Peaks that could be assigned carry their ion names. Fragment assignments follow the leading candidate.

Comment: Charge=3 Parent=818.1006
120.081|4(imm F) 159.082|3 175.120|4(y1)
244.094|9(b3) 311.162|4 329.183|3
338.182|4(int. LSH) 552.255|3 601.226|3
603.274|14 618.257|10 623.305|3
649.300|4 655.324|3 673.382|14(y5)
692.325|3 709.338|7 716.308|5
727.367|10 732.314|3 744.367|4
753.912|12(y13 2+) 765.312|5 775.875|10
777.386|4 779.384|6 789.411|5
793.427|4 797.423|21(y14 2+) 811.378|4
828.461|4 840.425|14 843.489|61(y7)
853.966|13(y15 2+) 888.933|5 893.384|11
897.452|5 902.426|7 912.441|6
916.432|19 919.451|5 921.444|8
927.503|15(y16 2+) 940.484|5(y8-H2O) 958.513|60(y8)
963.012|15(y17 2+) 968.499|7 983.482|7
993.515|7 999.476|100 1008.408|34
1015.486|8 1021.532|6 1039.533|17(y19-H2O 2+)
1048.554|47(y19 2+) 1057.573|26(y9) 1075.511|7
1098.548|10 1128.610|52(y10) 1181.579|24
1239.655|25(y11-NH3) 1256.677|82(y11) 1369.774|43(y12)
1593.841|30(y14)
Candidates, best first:
- GEGLGNAFLSHIQAVDGIYHVVR, probability 0.99
Modified residues: none | Precursor mass error: +5.7 ppm | Intensity explained: 57% | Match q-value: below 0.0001 | From protein: Obg-like ATPase 1 (BN1205_031520, B9PZI4) | Location: 102-124 | Protein's organism: Toxoplasma gondii | Order taken from the database: G1-G3, G5-N6, G17-I18, Y19-V22

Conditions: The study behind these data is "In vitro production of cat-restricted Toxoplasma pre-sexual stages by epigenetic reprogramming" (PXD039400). Organisms in this study: Homo sapiens and Toxoplasma gondii RH. Experimental condition: strain: RH AP2XII-1 mAID / AP2XI-2 mAID; material: infected human foreskin fibroblast cells; genotype: AP2XII-1 and AP2XI-2 conditional double knockdown (auxin-inducible degron); treatment: indole-3-acetic acid (AP2 depletion); time: 48 h; medium: DMEM with 10% fetal bovine serum. Cleaved with trypsin. MS instrument: Q Exactive HF.